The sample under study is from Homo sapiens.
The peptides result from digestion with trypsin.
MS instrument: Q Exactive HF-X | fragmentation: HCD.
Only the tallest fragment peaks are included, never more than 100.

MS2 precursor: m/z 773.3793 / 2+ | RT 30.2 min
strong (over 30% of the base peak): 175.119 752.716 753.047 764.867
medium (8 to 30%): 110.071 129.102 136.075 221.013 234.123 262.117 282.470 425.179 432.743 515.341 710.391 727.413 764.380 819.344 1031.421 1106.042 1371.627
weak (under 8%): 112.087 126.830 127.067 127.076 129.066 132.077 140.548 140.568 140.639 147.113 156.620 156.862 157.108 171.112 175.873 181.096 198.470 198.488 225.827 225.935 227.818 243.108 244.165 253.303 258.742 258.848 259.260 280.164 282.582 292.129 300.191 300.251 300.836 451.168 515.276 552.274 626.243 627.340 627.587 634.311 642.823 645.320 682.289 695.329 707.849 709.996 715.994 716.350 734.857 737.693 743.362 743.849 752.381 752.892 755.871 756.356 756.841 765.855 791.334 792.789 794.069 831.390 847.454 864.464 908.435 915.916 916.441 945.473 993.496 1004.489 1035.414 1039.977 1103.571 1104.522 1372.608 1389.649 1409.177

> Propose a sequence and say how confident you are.
NFYQEHPDLARR
Reliability: 99%
Alternatives: none in contention

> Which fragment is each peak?
- 110.071: imm H
- 112.087: imm R-NH3
- 136.075: imm Y
- 157.108: y1-H2O
- 175.119: y1
- 234.123: a2
- 262.117: b2
- 425.179: b3
- 432.743: y7++
- 515.341: y4
- 634.311: y10-NH3++
- 642.823: y10++
- 682.289: b5
- 707.849: y11-NH3++
- 710.391: y6-NH3
- 716.350: y11++
- 727.413: y6
- 764.380: p-H2O++
- 764.867: p-NH3++
- 819.344: b6
- 847.454: y7-NH3
- 864.464: y7
- 1031.421: b8
- 1103.571: y9-H2O
- 1371.627: b11

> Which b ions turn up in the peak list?
b2, b3, b5, b6, b8 and b11.

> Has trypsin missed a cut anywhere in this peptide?
1, located after R11.

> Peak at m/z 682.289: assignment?
m/z 682.289 corresponds to b5, i.e. the first 5 residues (NFYQE), charge 1+.

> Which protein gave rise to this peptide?
Probable ATP-dependent RNA helicase DDX5 (DDX5, P17844), residues 57 to 68.